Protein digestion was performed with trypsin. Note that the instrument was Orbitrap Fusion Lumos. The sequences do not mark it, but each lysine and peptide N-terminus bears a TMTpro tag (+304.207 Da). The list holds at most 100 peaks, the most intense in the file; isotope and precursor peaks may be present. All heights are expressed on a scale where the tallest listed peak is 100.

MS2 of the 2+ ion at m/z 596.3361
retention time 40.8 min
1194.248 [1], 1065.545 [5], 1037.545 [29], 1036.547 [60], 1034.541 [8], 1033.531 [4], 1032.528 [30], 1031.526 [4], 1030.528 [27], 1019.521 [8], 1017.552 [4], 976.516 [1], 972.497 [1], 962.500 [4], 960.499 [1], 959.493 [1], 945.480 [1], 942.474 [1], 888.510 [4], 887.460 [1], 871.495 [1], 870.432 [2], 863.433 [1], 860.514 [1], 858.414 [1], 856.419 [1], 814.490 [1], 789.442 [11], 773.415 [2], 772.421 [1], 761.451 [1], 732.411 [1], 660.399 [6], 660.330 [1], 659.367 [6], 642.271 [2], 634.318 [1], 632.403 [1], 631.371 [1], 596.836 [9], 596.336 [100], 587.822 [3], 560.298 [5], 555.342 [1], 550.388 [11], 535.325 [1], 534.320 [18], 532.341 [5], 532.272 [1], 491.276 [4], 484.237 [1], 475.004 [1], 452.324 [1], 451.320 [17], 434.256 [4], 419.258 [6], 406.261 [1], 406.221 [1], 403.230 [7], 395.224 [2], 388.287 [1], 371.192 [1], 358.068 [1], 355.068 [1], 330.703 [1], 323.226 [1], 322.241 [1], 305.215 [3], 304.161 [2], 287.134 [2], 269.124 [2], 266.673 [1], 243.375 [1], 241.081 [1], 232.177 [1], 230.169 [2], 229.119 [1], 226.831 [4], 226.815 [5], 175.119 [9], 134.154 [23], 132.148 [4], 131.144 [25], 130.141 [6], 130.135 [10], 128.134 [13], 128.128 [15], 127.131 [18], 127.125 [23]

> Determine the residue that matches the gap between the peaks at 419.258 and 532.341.
Difference 113.083, in line with leucine or isoleucine (L/I) (residue mass 113.084).

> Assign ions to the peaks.
175.12: y1 +R
304.16: y2 +E
403.23: y3 +V
532.27: y4 +E
660.33: y5 +Q
773.42: y6 +L
419.26: b1 +N
532.34: b2 +L
660.40: b3 +Q
789.44: b4 +E
888.51: b5 +V
1017.55: b6 +E
287.13: y2-NH3
772.42: b4-NH3
632.40: a3
761.45: a4
860.51: a5
587.82: prec-NH3²⁺
596.34: prec²⁺
371.19: LQE internal
305.22: cleaved tag
127.13: reporter ion
127.13: reporter ion
128.13: reporter ion
128.13: reporter ion
130.14: reporter ion
130.14: reporter ion
131.14: reporter ion
132.15: reporter ion
134.15: reporter ion
596.84: prec²⁺ M+1

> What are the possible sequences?
NLQEVER (99%)